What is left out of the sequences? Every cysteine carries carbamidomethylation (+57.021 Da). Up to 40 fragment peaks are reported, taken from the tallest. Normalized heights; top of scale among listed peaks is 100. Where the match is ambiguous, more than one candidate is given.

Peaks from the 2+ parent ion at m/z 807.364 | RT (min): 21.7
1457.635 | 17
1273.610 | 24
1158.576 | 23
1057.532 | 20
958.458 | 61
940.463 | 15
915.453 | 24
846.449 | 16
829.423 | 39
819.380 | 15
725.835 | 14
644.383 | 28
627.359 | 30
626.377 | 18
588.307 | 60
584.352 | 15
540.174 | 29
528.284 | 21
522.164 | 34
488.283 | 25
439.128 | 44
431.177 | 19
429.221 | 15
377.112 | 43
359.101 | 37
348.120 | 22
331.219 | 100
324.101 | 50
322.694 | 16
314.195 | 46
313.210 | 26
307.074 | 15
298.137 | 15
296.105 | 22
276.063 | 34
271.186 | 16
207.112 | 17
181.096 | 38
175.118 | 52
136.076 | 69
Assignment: YCDTVESDVVDRR [almost certain]
Mods: only the fixed ones
Calculated mass: 1612.7151 Da
Cleavages seen: 8 of 12
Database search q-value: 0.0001
Protein: Cysteine rich secretory protein 1 (CRISP1, G1TN97)
Residues: 82-94
Order not fixed by the main ion series: V5-E6, S7-D8, V9-D11
Ion assignments:
- 136.076: immonium Y
- 175.118: y1
- 276.063: int CD
- 296.105: a2
- 313.210: y2-18
- 314.195: y2-17
- 324.101: b2
- 331.219: y2
- 359.101: int CDT-18
- 377.112: int CDT
- 429.221: y3-17
- 431.177: int VESD
- 439.128: b3
- 522.164: b4-18
- 528.284: y4-17
- 540.174: b4
- 588.307: y10(2+)
- 626.377: y5-18
- 627.359: y5-17
- 644.383: y5
- 725.835: y12(2+)
- 829.423: y7-17
- 846.449: y7
- 958.458: y8-17
- 1057.532: y9-17
- 1158.576: y10-17
- 1273.610: y11-17

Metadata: Organism of origin: Oryctolagus cuniculus. Sample details: strain: paternal line R; material: seminal plasma; extract: 1D SDS-PAGE gel slices, in-gel trypsin digest. Proteins were digested with trypsin. The experiment used TripleTOF 5600 as its mass spectrometer.